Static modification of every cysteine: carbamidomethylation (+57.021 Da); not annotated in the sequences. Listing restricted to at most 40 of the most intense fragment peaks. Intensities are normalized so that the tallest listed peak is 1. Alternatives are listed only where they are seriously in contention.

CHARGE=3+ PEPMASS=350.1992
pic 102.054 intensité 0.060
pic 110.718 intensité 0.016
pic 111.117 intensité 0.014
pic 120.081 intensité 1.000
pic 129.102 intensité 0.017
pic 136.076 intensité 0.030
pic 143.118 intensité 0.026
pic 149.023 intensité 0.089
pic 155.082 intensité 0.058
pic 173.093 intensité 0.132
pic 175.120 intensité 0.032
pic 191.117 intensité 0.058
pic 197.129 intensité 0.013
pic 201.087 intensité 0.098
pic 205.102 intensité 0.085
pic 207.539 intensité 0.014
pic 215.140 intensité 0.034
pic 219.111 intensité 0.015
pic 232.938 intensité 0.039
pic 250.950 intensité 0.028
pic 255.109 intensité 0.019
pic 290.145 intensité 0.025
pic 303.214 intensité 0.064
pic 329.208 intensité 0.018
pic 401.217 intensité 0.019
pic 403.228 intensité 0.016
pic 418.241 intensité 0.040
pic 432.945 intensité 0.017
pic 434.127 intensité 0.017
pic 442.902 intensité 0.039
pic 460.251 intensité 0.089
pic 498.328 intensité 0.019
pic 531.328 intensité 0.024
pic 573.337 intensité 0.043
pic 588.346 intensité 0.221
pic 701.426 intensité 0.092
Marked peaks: 303.214 [y2], 418.241 [y3], 531.328 [y4], 588.346 [y5], 701.426 [y6], 219.111 [b2], 129.102 [y1-H2O], 401.217 [y3-NH3], 191.117 [a2], 173.093 [int(AE-CO)], 201.087 [int(AE)], 102.054 [imm(E)], 120.081 [imm(F)]
Sequence: FAELGLDRK
Confidence in the match: 99%
Competing matches: -
Share of listed intensity explained: 70% | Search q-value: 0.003 | Protein match: Tyrosine-protein kinase G-rich domain-containing protein (HMPREF9195_00263, A0AA87NMZ6) | Location: 184-192 | Observed mass: 1047.576 Da | Order taken from the database: F1-A2, R8-K9

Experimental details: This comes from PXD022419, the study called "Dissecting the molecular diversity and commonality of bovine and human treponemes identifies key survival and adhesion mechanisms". Protease: trypsin. What were the spectra measured on? Q Exactive.